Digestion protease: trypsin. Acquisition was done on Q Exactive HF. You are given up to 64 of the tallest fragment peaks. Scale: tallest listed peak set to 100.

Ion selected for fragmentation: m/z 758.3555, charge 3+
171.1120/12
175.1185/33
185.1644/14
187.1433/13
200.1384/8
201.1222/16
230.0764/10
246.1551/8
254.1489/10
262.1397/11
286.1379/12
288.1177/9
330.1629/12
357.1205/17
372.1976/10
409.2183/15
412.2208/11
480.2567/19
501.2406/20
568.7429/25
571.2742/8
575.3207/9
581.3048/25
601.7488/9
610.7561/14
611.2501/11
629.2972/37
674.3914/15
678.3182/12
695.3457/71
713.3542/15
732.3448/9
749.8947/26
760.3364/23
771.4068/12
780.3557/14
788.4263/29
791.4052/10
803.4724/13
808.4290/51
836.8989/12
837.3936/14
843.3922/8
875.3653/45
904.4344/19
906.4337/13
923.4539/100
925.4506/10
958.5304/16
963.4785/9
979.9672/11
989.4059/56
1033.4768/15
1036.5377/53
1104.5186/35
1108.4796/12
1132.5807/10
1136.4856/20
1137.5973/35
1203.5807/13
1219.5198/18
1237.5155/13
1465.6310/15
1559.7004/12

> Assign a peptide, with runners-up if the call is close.
RSQEQMDNFTLDINTAYAR
Reliability: 99%
Runners-up: nothing close

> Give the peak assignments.
y1+ at 175.12; y2+ at 246.16; y3+ at 409.22; y4+ at 480.26; y5+ at 581.30; y6+ at 695.35; y7+ at 808.43; y8+ at 923.45; y9+ at 1036.54; y10+ at 1137.60; b3+ at 372.20; b4+ at 501.24; b5+ at 629.30; b6+ at 760.34; b7+ at 875.37; b8+ at 989.41; b9+ at 1136.49; b9++ at 568.74; b10+ at 1237.52; b12+ at 1465.63; y6-NH3+ at 678.32; y7-NH3+ at 791.41; y8-NH3+ at 906.43; b10-H2O+ at 1219.52; b10-NH3++ at 610.76; a6+ at 732.34; a9+ at 1108.48; int(DN) at 230.08; int(TLD) at 330.16